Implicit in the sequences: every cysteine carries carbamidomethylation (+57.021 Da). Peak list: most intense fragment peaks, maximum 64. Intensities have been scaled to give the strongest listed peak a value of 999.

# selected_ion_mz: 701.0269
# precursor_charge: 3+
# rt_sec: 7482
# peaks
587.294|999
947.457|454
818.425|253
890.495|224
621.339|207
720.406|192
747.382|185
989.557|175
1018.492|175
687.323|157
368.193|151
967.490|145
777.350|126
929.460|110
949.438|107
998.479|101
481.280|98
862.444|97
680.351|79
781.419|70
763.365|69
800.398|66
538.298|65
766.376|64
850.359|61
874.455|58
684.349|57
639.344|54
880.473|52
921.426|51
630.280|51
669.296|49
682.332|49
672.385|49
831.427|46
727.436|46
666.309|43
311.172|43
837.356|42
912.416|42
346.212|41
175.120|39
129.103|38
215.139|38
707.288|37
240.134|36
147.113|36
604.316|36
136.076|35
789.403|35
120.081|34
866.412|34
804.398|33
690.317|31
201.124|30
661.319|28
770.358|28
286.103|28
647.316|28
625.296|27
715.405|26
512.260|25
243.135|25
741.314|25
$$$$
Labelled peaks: y1 147.11, y3 346.21, y6 747.38, y7 818.43, y8 947.46, y12^2 682.33, b2 240.13, b3 368.19, b4 481.28, b5 538.30, b6 639.34, y1-H2O 129.10, y8-H2O 929.46, b6-H2O 621.34, b7-H2O 720.41
First choice: (+26.02)-VNQIGTVSESIEACQLAQK
ID confidence: 0.90
Theoretical neutral mass: 2100.0521 Da
Bond coverage: 11 of 18
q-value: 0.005
Protein match: Enolase 2 (ENO2, Q9BPL7)
Position in protein: 356-374
Species: Toxoplasma gondii
Observed mass: 2100.059 Da

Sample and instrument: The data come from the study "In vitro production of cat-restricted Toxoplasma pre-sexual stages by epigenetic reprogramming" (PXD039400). The study's record names Homo sapiens and Toxoplasma gondii RH. Sample conditions: strain: RH AP2XII-1 mAID / AP2XI-2 mAID; material: infected human foreskin fibroblast cells; genotype: AP2XII-1 and AP2XI-2 conditional double knockdown (auxin-inducible degron); treatment: indole-3-acetic acid (AP2 depletion); time: 48 h; medium: DMEM with 10% fetal bovine serum. Digest: trypsin. Acquisition was done on Q Exactive HF.